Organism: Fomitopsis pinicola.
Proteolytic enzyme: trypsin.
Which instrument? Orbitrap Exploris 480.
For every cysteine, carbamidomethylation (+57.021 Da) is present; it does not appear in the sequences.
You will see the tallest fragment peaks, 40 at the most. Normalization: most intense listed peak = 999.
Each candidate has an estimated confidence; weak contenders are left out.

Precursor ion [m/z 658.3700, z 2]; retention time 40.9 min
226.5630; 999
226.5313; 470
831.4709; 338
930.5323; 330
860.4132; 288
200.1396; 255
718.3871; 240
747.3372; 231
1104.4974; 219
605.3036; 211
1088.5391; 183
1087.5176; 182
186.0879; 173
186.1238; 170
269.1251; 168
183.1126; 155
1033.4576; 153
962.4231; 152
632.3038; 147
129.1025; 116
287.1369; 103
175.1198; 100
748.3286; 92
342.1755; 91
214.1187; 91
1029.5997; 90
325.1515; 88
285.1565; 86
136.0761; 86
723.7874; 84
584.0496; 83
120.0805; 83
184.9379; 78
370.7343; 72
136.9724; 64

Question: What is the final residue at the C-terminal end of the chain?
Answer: That is arginine (R).

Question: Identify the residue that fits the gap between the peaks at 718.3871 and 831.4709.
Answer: It works out to 113.0838, which fits leucine or isoleucine (L/I) (residue mass 113.0841).

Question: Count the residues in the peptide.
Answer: 14 residues long.

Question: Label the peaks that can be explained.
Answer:
y1 +R	175.12
y7	605.30
y8 +I	718.39
y9 +I	831.47
y10 +V	930.53
y11 +V	1029.60
b2 +GQ	186.09
b3 +T	287.14
b3-18	269.13

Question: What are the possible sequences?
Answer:
* GQTVVIIGTGASGR	0.99

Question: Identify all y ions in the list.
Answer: y1, y7, y8, y9, y10 and y11.

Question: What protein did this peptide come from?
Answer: FAD/NAD-binding domain-containing protein (FOMPIDRAFT_142480, S8FFS6, Fomitopsis schrenkii), residues 211 to 224.

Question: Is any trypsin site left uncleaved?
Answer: It has none.

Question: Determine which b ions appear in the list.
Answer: b2 and b3.